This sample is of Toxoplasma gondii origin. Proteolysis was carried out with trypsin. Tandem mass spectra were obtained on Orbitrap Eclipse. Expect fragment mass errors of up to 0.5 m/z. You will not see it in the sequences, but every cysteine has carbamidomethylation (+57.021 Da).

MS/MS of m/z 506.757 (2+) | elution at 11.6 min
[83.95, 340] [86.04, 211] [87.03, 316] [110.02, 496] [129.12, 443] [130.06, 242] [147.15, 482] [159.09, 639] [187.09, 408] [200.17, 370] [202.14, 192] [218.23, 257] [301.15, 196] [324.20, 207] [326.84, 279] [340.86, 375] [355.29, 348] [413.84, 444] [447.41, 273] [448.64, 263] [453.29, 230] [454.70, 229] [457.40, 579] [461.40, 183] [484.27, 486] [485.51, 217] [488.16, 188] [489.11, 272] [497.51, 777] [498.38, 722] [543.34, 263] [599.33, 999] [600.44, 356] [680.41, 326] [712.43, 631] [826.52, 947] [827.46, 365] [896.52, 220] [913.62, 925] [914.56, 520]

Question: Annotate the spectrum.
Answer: y1 (147.15); y2 (218.23); y3 (355.29); y4 (484.27); y5 (599.33); y6 (712.43); y7 (826.52); y7(2+) (413.84); y8 (913.62); y8(2+) (457.40); b2 (187.09); b3 (301.15); y1-H2O (129.12); y2-H2O (200.17); y8-NH3 (896.52); a2 (159.09); precursor-H2O(2+) (497.51); imm. L/I (86.04); imm. H (110.02); y5 isotope (600.44); y7 isotope (827.46); y8 isotope (914.56)

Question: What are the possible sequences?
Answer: VSNIDEHAK (0.99)

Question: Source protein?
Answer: DUF6827 domain-containing protein (TGME49_306650, S8G6Z4), residues 231 to 239.

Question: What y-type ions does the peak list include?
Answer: y1, y2, y3, y4, y5, y6, y7 and y8.

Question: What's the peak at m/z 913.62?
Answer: You are looking at y8 at m/z 913.62, which corresponds to the last 8 residues (SNIDEHAK), charge 1+.

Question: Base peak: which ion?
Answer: You are looking at y5 at m/z 599.33, which corresponds to the last 5 residues (DEHAK), charge 1+.